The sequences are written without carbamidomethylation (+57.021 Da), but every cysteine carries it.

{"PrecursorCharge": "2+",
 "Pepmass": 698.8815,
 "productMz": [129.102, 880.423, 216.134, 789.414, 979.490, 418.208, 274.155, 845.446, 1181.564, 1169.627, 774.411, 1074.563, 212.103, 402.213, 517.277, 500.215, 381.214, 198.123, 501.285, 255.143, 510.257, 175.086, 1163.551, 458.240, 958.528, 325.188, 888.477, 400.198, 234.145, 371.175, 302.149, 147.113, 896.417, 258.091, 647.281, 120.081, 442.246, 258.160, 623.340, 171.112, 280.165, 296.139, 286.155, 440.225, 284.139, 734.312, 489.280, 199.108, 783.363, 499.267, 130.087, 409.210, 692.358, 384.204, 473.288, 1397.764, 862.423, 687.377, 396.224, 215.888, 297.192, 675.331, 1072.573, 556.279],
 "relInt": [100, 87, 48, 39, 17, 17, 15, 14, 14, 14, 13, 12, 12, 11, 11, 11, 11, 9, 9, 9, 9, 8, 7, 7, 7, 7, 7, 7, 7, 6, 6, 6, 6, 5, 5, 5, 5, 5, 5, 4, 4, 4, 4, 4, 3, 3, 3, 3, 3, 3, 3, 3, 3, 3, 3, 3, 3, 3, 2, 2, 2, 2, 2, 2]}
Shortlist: {"AGVPNLASAQELAR": 0.90}
PTMs: none
Monoisotopic mass: 1395.7470 Da
Error: +1.0 ppm
Cleavages seen: 6 of 13
Order not fixed by the main ion series: A1-V3, A9-R14
Assigned peaks: 845.446 = y8; 1169.627 = y11; 774.411 = y7; 958.528 = y9; 325.188 = b4; 687.377 = y6; 297.192 = a4; 1072.573 = y10

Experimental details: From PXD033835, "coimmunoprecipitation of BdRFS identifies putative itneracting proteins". In terms of species, the sample is from Brachypodium distachyon. The sample: material: leaf; health: healthy; extract: co-immunoprecipitation eluate, in-gel trypsin digest. Digestion protease: trypsin. Run on Q Exactive HF. Processing: isotope clusters collapsed and converted to charge 1; other peaks left as measured.